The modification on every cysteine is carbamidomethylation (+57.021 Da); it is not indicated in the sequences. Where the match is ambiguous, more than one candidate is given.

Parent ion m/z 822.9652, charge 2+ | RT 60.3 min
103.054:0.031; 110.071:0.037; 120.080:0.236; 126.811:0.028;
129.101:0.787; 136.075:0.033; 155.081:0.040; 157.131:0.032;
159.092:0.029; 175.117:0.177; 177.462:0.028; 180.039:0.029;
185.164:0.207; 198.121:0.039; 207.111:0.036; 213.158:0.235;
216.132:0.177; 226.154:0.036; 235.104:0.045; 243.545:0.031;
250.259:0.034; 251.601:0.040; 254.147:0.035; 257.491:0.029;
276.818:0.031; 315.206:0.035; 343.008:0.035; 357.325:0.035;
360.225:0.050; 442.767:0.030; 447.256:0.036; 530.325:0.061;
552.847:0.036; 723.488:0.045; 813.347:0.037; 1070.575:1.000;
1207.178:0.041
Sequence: VLFSKPGVTADELIR
Assignment confidence: 0.90
Modified residues: none
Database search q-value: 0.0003
Measured neutral mass: 1643.916 Da
Stretches of unproven order: V1-L2, P6-D11, E12-I14
Annotation:
- 1070.58: y10
- 120.08: imm(F)
- 213.16: b2
- 185.16: a2
- 216.13: int(SK)
- 175.12: y1
- 530.33: y4
- 360.23: b3
- 235.10: int(FS)
- 155.08: int(PG)
- 198.12: int(SK-H2O)
- 226.15: int(KP)
- 447.26: b4
- 207.11: int(FS-CO)
- 254.15: int(PGV)

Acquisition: The analysed material came from Streptomyces coelicolor A3(2). Experimental condition: strain: A3(2); material: 70S ribosome fraction; genotype: wild type; treatment: untreated. enzyme=trypsin. The spectra come from Q Exactive, and fragmentation was by HCD.